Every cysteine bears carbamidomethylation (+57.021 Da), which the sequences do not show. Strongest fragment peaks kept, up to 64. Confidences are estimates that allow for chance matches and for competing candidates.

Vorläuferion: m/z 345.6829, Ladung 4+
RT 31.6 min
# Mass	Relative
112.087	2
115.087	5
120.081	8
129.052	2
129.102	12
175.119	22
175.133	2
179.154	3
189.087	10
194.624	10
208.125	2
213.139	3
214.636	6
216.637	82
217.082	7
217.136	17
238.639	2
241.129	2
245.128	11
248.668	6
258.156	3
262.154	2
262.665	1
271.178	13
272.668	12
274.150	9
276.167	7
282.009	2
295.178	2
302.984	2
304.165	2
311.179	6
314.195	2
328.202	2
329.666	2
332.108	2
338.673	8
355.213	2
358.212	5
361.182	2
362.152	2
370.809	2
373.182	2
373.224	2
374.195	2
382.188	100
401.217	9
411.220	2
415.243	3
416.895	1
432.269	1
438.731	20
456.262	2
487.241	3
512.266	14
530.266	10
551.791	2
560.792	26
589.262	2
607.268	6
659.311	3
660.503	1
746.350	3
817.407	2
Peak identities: 175.119 y1 +R, 432.269 y3 +TR, 216.637 y3²⁺, 274.150 y4²⁺ +D, 338.673 y5²⁺ +E, 382.188 y6²⁺ +S, 438.731 y7²⁺ +L, 512.266 y8²⁺ +F, 560.792 y9²⁺ +P, 374.195 y9³⁺, 416.895 y10³⁺ +K, 314.195 y2-NH3, 415.243 y3-NH3, 208.125 y3-NH3²⁺, 530.266 y4-NH3, 659.311 y5-NH3, 329.666 y5-H2O²⁺, 746.350 y6-NH3, 373.182 y6-H2O²⁺, 551.791 y9-H2O²⁺, 487.241 b4-NH3, 189.087 internal SE-CO, 217.082 internal SE, 217.136 internal PF-CO, 245.128 internal PF, 258.156 internal TR, 332.108 internal SED, 358.212 internal PFL, 373.224 internal KPF, 112.087 immonium R-NH3, 120.081 immonium F
First choice: MKPFLSEDTRR, 99%
Modified residues: none
Chemical formula: C59H98N18O18S
Theoretical neutral mass: 1378.7027 Da
Precursor error: -0.2 ppm
Share of listed intensity explained: 74%
Backbone bonds with an ion: 9 of 10
Precursor neutral mass: 1378.702 Da
Order not shown by the fragments: T9-R10

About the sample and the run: Source organism: Homo sapiens. The fragmentation method was HCD.